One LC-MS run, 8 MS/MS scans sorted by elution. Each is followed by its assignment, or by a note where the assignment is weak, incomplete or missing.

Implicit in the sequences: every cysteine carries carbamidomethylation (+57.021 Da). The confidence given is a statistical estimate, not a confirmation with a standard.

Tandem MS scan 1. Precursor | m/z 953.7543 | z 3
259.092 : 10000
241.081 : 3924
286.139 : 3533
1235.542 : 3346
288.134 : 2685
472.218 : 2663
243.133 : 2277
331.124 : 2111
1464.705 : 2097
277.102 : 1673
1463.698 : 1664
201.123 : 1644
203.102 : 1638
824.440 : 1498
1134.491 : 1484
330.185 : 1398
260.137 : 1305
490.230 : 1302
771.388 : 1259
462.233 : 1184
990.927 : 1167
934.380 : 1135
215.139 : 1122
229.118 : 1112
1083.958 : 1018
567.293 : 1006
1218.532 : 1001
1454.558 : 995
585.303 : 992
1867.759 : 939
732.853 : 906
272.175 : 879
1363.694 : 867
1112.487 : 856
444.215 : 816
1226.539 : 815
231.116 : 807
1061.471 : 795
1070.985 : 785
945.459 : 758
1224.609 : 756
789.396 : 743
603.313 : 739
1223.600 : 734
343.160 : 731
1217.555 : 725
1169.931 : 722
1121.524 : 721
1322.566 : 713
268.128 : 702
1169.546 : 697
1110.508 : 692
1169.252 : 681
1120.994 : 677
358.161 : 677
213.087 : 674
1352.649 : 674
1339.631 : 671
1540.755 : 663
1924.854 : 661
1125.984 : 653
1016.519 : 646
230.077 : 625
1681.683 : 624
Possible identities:
1. TTTWIWNLHADAHDFDSQTNDLEE	good
Mods: none; Precursor error: -0.3 ppm; Matched intensity: 59%; Cleavages seen: 11 of 23; Residues the ladder does not order: T3-W4, N7-L8, H9-A10, A12-D16, S17-T19, N20-D21
Annotation:
259.092 : 10000 y2-H2O
241.081 : 3924 n/a
286.139 : 3533 b3-H2O
1235.542 : 3346 b21²⁺
288.134 : 2685 int. TW
472.218 : 2663 b4-H2O
243.133 : 2277 int. LE
331.124 : 2111 int. DSQ
1464.705 : 2097 n/a
277.102 : 1673 y2
1463.698 : 1664 n/a
201.123 : 1644 int. DL-CO
203.102 : 1638 b2
824.440 : 1498 n/a
1134.491 : 1484 n/a
330.185 : 1398 n/a
260.137 : 1305 int. TW-CO
490.230 : 1302 b4
771.388 : 1259 b6-H2O
462.233 : 1184 a4
990.927 : 1167 n/a
934.380 : 1135 n/a
215.139 : 1122 int. LE-CO
229.118 : 1112 int. DL
1083.958 : 1018 n/a
567.293 : 1006 n/a
1218.532 : 1001 n/a
1454.558 : 995 n/a
585.303 : 992 b5-H2O
1867.759 : 939 n/a
732.853 : 906 n/a
272.175 : 879 n/a
1363.694 : 867 n/a
1112.487 : 856 b19-NH3²⁺
444.215 : 816 n/a
1226.539 : 815 b21-H2O²⁺
231.116 : 807 n/a
1061.471 : 795 b18-H2O²⁺
1070.985 : 785 n/a
945.459 : 758 n/a
1224.609 : 756 b10
789.396 : 743 b6
603.313 : 739 b5
1223.600 : 734 n/a
343.160 : 731 int. NDL
1217.555 : 725 n/a
1169.931 : 722 n/a
1121.524 : 721 n/a
1322.566 : 713 n/a
268.128 : 702 n/a
1169.546 : 697 n/a
1110.508 : 692 n/a
1169.252 : 681 n/a
1120.994 : 677 b19²⁺
358.161 : 677 int. DLE
213.087 : 674 n/a
1352.649 : 674 n/a
1339.631 : 671 b11
1540.755 : 663 n/a
1924.854 : 661 b16
1125.984 : 653 n/a
1016.519 : 646 b8
230.077 : 625 int. ND
1681.683 : 624 n/a

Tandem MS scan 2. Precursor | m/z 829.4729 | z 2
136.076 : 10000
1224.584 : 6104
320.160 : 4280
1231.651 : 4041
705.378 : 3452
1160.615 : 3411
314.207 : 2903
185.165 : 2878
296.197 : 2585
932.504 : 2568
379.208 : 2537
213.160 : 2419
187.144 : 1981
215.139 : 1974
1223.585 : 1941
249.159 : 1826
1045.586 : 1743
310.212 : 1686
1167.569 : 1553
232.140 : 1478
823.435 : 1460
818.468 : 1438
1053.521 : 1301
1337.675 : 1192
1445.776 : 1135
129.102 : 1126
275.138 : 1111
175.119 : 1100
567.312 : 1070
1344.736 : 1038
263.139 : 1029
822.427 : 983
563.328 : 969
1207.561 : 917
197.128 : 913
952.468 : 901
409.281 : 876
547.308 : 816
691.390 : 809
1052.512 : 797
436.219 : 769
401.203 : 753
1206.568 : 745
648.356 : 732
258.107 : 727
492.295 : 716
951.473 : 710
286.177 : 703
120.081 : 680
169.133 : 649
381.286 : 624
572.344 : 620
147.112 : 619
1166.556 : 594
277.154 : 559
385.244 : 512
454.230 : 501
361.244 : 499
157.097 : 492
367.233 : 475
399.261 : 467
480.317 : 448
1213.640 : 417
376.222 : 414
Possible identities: unidentified

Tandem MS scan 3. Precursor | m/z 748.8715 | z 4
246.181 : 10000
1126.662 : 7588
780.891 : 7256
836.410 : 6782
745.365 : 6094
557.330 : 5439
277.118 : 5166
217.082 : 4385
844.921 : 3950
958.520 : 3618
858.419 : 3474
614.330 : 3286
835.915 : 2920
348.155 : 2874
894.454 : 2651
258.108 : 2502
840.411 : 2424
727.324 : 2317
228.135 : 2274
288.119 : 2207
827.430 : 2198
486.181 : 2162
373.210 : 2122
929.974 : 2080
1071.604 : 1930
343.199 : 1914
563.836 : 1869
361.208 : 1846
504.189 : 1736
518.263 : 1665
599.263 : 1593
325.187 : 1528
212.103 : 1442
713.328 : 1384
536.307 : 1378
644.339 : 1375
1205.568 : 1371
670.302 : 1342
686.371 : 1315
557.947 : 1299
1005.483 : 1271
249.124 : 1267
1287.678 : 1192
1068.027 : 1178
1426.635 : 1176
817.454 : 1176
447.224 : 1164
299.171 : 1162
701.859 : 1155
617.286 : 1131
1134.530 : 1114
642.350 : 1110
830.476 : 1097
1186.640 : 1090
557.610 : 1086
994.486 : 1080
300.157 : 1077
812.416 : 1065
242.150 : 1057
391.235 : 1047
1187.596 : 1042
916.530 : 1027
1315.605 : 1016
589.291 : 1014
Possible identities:
1. SESGE[Methyl]IAGIFEAVQASDTDLGSKEPVDVK	fair
2. SE[Methyl]SGEIAGIFEAVQASDTDLGSKEPVDVK	speculative
The peaks do not settle the modification site.
Annotation (best match):
246.181 : 10000 y2
1126.662 : 7588 n/a
780.891 : 7256 y15²⁺
836.410 : 6782 y16-NH3²⁺
745.365 : 6094 y14²⁺
557.330 : 5439 y5
277.118 : 5166 int. FE
217.082 : 4385 b2
844.921 : 3950 y16²⁺
958.520 : 3618 y9
858.419 : 3474 b9
614.330 : 3286 n/a
835.915 : 2920 y16-H2O²⁺
348.155 : 2874 int. FEA
894.454 : 2651 y17²⁺
258.108 : 2502 n/a
840.411 : 2424 b9-H2O
727.324 : 2317 b8-H2O
228.135 : 2274 int. VQ
288.119 : 2207 int. SGE[Methyl]
827.430 : 2198 n/a
486.181 : 2162 b5-H2O
373.210 : 2122 n/a
929.974 : 2080 y18²⁺
1071.604 : 1930 y10
343.199 : 1914 y3-H2O
563.836 : 1869 n/a
361.208 : 1846 y3
504.189 : 1736 b5
518.263 : 1665 n/a
599.263 : 1593 b6-H2O
325.187 : 1528 n/a
212.103 : 1442 n/a
713.328 : 1384 n/a
536.307 : 1378 y10²⁺
644.339 : 1375 y12²⁺
1205.568 : 1371 b12
670.302 : 1342 b7-H2O
686.371 : 1315 y6
557.947 : 1299 n/a
1005.483 : 1271 b10
249.124 : 1267 int. FE-CO
1287.678 : 1192 y12
1068.027 : 1178 y20²⁺
1426.635 : 1176 n/a
817.454 : 1176 n/a
447.224 : 1164 int. GIFE
299.171 : 1162 int. AVQ
701.859 : 1155 y13²⁺
617.286 : 1131 n/a
1134.530 : 1114 b11
642.350 : 1110 n/a
830.476 : 1097 n/a
1186.640 : 1090 y11
557.610 : 1086 n/a
994.486 : 1080 y19²⁺
300.157 : 1077 int. EAV
812.416 : 1065 n/a
242.150 : 1057 int. IAG
391.235 : 1047 n/a
1187.596 : 1042 n/a
916.530 : 1027 n/a
1315.605 : 1016 n/a
589.291 : 1014 n/a

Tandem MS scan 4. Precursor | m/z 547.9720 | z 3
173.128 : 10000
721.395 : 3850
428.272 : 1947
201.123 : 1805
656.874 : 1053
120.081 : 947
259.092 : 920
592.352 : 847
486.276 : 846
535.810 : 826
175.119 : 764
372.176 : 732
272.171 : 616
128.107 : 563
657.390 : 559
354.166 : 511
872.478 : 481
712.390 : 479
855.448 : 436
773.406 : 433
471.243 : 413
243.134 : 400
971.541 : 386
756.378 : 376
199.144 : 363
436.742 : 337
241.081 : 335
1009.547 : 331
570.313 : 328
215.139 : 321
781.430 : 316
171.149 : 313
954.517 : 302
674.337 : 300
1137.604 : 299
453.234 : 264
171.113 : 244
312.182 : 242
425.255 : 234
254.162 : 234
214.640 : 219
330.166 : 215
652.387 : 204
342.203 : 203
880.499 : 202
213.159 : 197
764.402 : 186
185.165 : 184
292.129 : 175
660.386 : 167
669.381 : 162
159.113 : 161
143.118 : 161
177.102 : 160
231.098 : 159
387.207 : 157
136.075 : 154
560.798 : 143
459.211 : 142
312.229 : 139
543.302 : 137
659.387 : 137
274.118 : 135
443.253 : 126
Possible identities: not identified

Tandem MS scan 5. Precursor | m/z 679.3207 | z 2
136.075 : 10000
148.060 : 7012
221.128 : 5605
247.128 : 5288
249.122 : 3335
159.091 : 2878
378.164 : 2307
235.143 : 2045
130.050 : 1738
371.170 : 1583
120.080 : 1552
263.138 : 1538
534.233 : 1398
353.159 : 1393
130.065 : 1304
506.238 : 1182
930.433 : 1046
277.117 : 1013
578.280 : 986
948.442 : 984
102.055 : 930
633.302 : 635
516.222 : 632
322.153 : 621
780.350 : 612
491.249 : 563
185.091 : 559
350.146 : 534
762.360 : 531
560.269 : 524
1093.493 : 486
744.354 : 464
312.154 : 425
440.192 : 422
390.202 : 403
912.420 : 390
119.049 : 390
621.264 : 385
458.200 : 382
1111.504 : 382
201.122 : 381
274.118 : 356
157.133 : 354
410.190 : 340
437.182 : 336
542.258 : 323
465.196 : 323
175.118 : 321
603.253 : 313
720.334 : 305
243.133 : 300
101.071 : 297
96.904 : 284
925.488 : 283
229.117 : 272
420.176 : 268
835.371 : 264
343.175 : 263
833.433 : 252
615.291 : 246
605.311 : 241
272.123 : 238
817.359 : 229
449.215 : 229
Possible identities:
1. TFELSPSWYVE	firm
Mods: none; Precursor error: +2.3 ppm; Matched intensity: 86%; Cleavages seen: 8 of 10; Residues the ladder does not order: T1-F2, P6-S7
Annotation:
136.075 : 10000 Y immonium
148.060 : 7012 y1
221.128 : 5605 a2
247.128 : 5288 y2
249.122 : 3335 b2
159.091 : 2878 W immonium
378.164 : 2307 b3
235.143 : 2045 int. YV-CO
130.050 : 1738 y1-H2O
371.170 : 1583 int. PSW
120.080 : 1552 F immonium
263.138 : 1538 int. YV
534.233 : 1398 int. PSWY
353.159 : 1393 int. PSW-H2O
130.065 : 1304 n/a
506.238 : 1182 n/a
930.433 : 1046 b8-H2O
277.117 : 1013 int. FE
578.280 : 986 b5
948.442 : 984 b8
102.055 : 930 E immonium
633.302 : 635 int. PSWYV
516.222 : 632 n/a
322.153 : 621 int. WY-CO
780.350 : 612 y6
491.249 : 563 b4
185.091 : 559 int. SP
350.146 : 534 int. WY
762.360 : 531 b7
560.269 : 524 b5-H2O
1093.493 : 486 b9-H2O
744.354 : 464 b7-H2O
312.154 : 425 n/a
440.192 : 422 n/a
390.202 : 403 int. FEL
912.420 : 390 n/a
119.049 : 390 n/a
621.264 : 385 n/a
458.200 : 382 int. SPSW
1111.504 : 382 b9
201.122 : 381 int. LS
274.118 : 356 int. SW
157.133 : 354 n/a
410.190 : 340 y3
437.182 : 336 int. SWY
542.258 : 323 n/a
465.196 : 323 n/a
175.118 : 321 n/a
603.253 : 313 n/a
720.334 : 305 n/a
243.133 : 300 int. EL
101.071 : 297 n/a
96.904 : 284 n/a
925.488 : 283 n/a
229.117 : 272 y2-H2O
420.176 : 268 n/a
835.371 : 264 n/a
343.175 : 263 n/a
833.433 : 252 n/a
615.291 : 246 n/a
605.311 : 241 n/a
272.123 : 238 int. SPS
817.359 : 229 n/a
449.215 : 229 int. WYV

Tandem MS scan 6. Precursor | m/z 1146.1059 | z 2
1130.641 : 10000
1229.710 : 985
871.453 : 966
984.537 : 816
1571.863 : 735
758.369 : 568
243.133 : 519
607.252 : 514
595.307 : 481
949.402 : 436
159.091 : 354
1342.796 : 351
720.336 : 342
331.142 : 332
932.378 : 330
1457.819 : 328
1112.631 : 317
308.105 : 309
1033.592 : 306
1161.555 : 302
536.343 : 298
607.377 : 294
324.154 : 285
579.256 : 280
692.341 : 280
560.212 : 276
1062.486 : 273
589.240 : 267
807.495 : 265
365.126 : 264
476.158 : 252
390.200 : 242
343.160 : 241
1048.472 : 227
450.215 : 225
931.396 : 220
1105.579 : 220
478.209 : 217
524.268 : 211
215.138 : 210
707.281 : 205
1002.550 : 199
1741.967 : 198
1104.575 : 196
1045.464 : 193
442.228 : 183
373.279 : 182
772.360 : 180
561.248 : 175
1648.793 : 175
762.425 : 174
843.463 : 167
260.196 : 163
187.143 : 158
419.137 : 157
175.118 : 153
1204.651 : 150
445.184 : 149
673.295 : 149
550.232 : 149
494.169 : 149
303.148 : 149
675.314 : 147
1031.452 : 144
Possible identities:
1. TISLDIENEAVQDVFNNVLR isolated at M+2	speculative
2. VYVIDEVHMLSTQAFNALLK	speculative
The evidence is split between these peptides.
Annotation (best match):
1130.641 : 10000 n/a
1229.710 : 985 n/a
871.453 : 966 y15-H2O²⁺
984.537 : 816 n/a
1571.863 : 735 n/a
758.369 : 568 n/a
243.133 : 519 n/a
607.252 : 514 n/a
595.307 : 481 n/a
949.402 : 436 n/a
159.091 : 354 n/a
1342.796 : 351 n/a
720.336 : 342 n/a
331.142 : 332 n/a
932.378 : 330 n/a
1457.819 : 328 n/a
1112.631 : 317 n/a
308.105 : 309 n/a
1033.592 : 306 n/a
1161.555 : 302 n/a
536.343 : 298 n/a
607.377 : 294 n/a
324.154 : 285 n/a
579.256 : 280 n/a
692.341 : 280 n/a
560.212 : 276 n/a
1062.486 : 273 n/a
589.240 : 267 n/a
807.495 : 265 n/a
365.126 : 264 n/a
476.158 : 252 n/a
390.200 : 242 n/a
343.160 : 241 n/a
1048.472 : 227 n/a
450.215 : 225 n/a
931.396 : 220 n/a
1105.579 : 220 y9 13C
478.209 : 217 n/a
524.268 : 211 n/a
215.138 : 210 b2
707.281 : 205 n/a
1002.550 : 199 n/a
1741.967 : 198 n/a
1104.575 : 196 y9
1045.464 : 193 n/a
442.228 : 183 n/a
373.279 : 182 n/a
772.360 : 180 n/a
561.248 : 175 n/a
1648.793 : 175 n/a
762.425 : 174 y6
843.463 : 167 n/a
260.196 : 163 n/a
187.143 : 158 a2
419.137 : 157 n/a
175.118 : 153 y1
1204.651 : 150 n/a
445.184 : 149 n/a
673.295 : 149 n/a
550.232 : 149 n/a
494.169 : 149 n/a
303.148 : 149 n/a
675.314 : 147 n/a
1031.452 : 144 n/a

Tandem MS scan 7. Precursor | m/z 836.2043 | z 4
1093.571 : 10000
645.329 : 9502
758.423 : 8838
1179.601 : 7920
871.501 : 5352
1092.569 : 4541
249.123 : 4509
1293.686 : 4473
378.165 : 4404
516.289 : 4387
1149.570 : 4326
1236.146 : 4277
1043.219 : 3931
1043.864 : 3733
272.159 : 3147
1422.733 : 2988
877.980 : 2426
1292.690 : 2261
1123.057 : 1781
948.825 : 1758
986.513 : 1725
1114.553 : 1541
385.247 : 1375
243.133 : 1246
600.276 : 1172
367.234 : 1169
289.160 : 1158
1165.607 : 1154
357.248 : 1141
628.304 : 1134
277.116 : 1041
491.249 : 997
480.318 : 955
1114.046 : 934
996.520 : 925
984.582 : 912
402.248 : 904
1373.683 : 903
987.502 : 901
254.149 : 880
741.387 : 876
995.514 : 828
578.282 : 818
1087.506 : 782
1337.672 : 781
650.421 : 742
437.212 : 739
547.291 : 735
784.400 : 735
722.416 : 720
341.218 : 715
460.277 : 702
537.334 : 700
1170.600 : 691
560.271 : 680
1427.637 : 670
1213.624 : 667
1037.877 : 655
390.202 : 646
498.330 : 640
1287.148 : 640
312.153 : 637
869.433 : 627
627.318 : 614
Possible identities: unassigned

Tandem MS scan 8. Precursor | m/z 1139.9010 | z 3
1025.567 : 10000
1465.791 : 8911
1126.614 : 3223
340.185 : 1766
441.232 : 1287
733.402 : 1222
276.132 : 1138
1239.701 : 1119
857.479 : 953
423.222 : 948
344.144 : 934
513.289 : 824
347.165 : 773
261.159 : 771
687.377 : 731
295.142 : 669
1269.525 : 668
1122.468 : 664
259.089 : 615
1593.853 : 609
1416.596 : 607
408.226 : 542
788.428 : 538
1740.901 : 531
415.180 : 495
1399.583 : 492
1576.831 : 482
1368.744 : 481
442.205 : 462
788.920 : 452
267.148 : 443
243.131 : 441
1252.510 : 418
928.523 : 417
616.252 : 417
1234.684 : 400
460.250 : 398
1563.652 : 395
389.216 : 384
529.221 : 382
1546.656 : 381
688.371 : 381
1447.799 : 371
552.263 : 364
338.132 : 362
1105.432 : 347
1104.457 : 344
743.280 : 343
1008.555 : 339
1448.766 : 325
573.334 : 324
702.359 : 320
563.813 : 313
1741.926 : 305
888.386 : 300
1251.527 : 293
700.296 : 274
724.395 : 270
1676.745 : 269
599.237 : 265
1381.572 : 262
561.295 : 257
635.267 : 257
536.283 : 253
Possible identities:
1. DLDANSGSSQFFFFLFQPELTPAGLNLLDGR isolated at M+1	firm
Mods: none; Matched intensity: 89%; Cleavages seen: 21 of 30; Residues the ladder does not order: D1-D3, G7-F11, G24-L25, D29-R31
Annotation:
1025.567 : 10000 y10
1465.791 : 8911 y14
1126.614 : 3223 y11
340.185 : 1766 int. PEL
441.232 : 1287 int. PELT
733.402 : 1222 y14²⁺
276.132 : 1138 int. QF
1239.701 : 1119 y12
857.479 : 953 y8
423.222 : 948 n/a
344.144 : 934 b3
513.289 : 824 y10²⁺
347.165 : 773 y3
261.159 : 771 int. FL
687.377 : 731 y6
295.142 : 669 int. FF
1269.525 : 668 b12
1122.468 : 664 b11
259.089 : 615 n/a
1593.853 : 609 y15
1416.596 : 607 b13
408.226 : 542 int. FFL
788.428 : 538 y15-H2O²⁺
1740.901 : 531 y16
415.180 : 495 b4
1399.583 : 492 b13-NH3
1576.831 : 482 y15-NH3
1368.744 : 481 y13
442.205 : 462 n/a
788.920 : 452 y15-NH3²⁺
267.148 : 443 int. FF-CO
243.131 : 441 int. EL
1252.510 : 418 b12-NH3
928.523 : 417 y9
616.252 : 417 b6
1234.684 : 400 n/a
460.250 : 398 y4
1563.652 : 395 b14
389.216 : 384 int. LFQ
529.221 : 382 b5
1546.656 : 381 b14-NH3
688.371 : 381 n/a
1447.799 : 371 y14-H2O
552.263 : 364 n/a
338.132 : 362 n/a
1105.432 : 347 b11-NH3
1104.457 : 344 b11-H2O
743.280 : 343 b8-NH3
1008.555 : 339 y10-NH3
1448.766 : 325 y14-NH3
573.334 : 324 y5
702.359 : 320 n/a
563.813 : 313 y11²⁺
1741.926 : 305 n/a
888.386 : 300 n/a
1251.527 : 293 b12-H2O
700.296 : 274 n/a
724.395 : 270 y14-H2O²⁺
1676.745 : 269 b15
599.237 : 265 n/a
1381.572 : 262 n/a
561.295 : 257 n/a
635.267 : 257 n/a
536.283 : 253 int. FLFQ

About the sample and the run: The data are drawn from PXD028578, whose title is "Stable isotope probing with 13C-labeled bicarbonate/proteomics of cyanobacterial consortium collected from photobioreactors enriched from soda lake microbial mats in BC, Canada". Taxon: Phormidium sp. OSCR. Experimental condition: material: cell pellet; treatment: 13C-bicarbonate (2% 13C); setting: stirred photobioreactor, 16:8 h light:dark. For digestion, trypsin was used. Spectra were acquired by HCD fragmentation; the instrument was Q Exactive.